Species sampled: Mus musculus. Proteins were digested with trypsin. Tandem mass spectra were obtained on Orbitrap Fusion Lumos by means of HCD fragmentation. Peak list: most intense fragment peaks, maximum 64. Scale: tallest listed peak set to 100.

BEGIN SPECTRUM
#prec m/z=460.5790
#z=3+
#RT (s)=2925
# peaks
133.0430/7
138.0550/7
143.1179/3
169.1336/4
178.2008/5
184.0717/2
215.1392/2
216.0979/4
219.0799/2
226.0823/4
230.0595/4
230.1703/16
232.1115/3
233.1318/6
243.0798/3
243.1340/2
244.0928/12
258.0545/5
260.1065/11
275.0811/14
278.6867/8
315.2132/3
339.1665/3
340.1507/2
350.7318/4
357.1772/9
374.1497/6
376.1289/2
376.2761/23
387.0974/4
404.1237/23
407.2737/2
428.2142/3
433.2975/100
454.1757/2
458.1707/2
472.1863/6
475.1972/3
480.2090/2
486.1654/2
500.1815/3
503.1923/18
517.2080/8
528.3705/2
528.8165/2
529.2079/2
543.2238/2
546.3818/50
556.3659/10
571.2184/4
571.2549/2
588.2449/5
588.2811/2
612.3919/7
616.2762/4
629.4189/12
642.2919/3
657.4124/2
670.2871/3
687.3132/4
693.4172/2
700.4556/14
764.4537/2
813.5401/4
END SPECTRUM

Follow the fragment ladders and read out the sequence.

The precursor sits at m/z 460.5790 with charge 3+, so the neutral mass is 1378.715 Da.

y ladder, starting at 19.018 for water plus a proton, read from the C-terminus:
y1 376.2761: +357.2583 = K(+229.16)
y2 433.2975: +57.0214 = G
y3 546.3818: +113.0843 = L/I
y4 693.4172: +147.0354 = M(+15.99)
y5 764.4537: +71.0365 = A
Between the last y ion and the whole peptide (MH+): 615.27 = a gap of unknown composition

b series, read from the N-terminus, beginning at a proton (1.007):
b2 260.1065: +259.0992 = tentatively C(+57.02) + V, or M + Q, order unknown
b3 374.1497: +114.0432 = N
b4 503.1923: +129.0426 = E
b5 616.2762: +113.0839 = L/I
b6 687.3132: +71.0370 = A

Together the steps give {259.0992}NELAM(ox)LGK(tmt), with each open stretch written as its mass. Any L could be I.

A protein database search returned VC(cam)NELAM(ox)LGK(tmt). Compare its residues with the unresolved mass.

259.0992 Da is VC(cam), whose residues add up to 259.099.
Its calculated mass is 1378.715 Da, and the precursor gives 1378.715.

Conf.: almost certain, 99%
Peak assignments: 133.0430 imm C(cam), 215.1392 int(EL-CO), 216.0979 int(NE-CO), 219.0799 int(AM(ox)), 226.0823 int(NE-H2O), 230.1703 intact tag, 232.1115 a2, 243.1340 int(EL), 244.0928 int(NE), 260.1065 b2, 275.0811 int(C(cam)N), 339.1665 int(NEL-H2O), 357.1772 int(NEL), 374.1497 b3, 376.2761 y1, 404.1237 int(C(cam)NE), 428.2142 int(NELA), 433.2975 y2, 475.1972 a4, 486.1654 b4-NH3, 503.1923 b4, 517.2080 int(C(cam)NEL), 528.3705 y3-H2O, 546.3818 y3, 588.2811 a5, 616.2762 b5, 629.4189 y4-CH4SO, 670.2871 b6-NH3, 687.3132 b6, 693.4172 y4, 700.4556 y5-CH4SO, 764.4537 y5, 813.5401 y6-CH4SO